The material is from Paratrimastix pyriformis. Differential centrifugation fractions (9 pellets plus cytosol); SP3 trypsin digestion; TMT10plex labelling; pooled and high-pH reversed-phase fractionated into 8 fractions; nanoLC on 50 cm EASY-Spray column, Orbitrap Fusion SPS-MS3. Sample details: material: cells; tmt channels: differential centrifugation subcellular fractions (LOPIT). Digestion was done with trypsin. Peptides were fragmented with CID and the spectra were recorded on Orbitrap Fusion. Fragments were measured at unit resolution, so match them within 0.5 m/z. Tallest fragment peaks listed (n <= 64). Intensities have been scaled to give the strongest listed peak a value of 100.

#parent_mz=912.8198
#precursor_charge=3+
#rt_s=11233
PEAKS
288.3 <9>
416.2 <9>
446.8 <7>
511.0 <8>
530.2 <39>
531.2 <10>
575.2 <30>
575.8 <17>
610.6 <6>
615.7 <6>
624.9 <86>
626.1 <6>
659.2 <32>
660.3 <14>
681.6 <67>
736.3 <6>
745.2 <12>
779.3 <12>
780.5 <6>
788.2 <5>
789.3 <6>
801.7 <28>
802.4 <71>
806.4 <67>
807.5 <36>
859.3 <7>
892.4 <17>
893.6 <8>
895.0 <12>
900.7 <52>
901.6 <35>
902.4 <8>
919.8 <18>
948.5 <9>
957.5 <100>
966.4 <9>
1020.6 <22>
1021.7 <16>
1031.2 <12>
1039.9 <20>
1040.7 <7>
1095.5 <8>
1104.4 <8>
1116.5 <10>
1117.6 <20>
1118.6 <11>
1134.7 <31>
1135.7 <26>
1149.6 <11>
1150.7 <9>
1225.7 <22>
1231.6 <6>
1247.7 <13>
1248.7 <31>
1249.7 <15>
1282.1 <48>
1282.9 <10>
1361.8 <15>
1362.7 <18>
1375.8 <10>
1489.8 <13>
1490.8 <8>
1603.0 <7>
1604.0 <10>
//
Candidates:
#1 [TMT6plex]-DPSSYLQEVLQLNTLFENQLR - 99%
Modified residues: a TMT 6/10/11-plex tag on the N-terminus | Calculated monoisotopic mass: 2735.4333 Da | Precursor mass error: +1.6 ppm | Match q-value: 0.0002 | Source protein: Protein SDA1 (PAPYR_3715, A0ABQ8UTD5) | Position in protein: 16-36 | Protein's organism: Paratrimastix pyriformis | Measured neutral mass: 2735.438 Da | Order not fixed by the main ion series: D1-Y5, Q7-E8, N13-T14
Peaks accounted for: y2 (288.3) | y3 (416.2) | b6^2+ (446.8) | y4 (530.2) | y4 isotope (531.2) | y5 (659.2) | y5 isotope (660.3) | b10^2+ (681.6) | y12^2+ (745.2) | b5 (779.3) | b5 isotope (780.5) | b12^2+ (802.4) | y6 (806.4) | y6 isotope (807.5) | b6 (892.4) | b6 isotope (893.6) | b14-H2O^2+ (900.7) | y7 (919.8) | b15-H2O^2+ (957.5) | b15^2+ (966.4) | y8 or b7 (1020.6) | b16^2+ (1039.9) | b17^2+ (1104.4) | y9-H2O (1116.5) | y9-NH3 (1117.6) | y9-NH3 isotope (1118.6) | y9 (1134.7) | y9 isotope (1135.7) | b8 (1149.6) | b8 isotope (1150.7) | b9-NH3 (1231.6) | y10 (1247.7) | b9 (1248.7) | b9 isotope (1249.7) | b20^2+ (1282.1) | b10 (1361.8) | y11 (1375.8) | b11 (1489.8) | b11 isotope (1490.8) | b12 (1603.0)